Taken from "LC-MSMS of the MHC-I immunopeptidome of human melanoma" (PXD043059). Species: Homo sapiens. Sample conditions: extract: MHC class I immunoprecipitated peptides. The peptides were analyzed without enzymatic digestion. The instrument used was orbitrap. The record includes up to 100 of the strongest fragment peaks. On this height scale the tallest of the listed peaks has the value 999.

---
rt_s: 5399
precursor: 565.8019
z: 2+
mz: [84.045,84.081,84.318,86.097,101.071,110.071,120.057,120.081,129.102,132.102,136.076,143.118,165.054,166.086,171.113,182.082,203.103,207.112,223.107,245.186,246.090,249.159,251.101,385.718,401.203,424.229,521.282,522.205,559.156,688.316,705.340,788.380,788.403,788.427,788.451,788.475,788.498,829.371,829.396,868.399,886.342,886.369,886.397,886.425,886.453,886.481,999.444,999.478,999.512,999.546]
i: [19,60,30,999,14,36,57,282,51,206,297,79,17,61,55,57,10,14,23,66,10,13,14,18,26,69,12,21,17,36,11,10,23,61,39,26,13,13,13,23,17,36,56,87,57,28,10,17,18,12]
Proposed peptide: KYNMVSYLL (tentative, 45%); alternatively ITQEDIEGIL (doubtful, 5%)
More than one peptide fits the precursor and some of the fragments.
Neutral mass: 1129.589 Da
Identified fragments, taking the likeliest candidate:
imm(K-NH3): 84.081
imm(L/I): 86.097
y1: 132.102
imm(Y): 136.076
internal-SY-CO: 223.107
y2: 245.186
internal-NM: 246.090
internal-SY: 251.101
b6-H2O: 705.340
b7-H2O: 868.399
b7: 886.425
b8: 999.512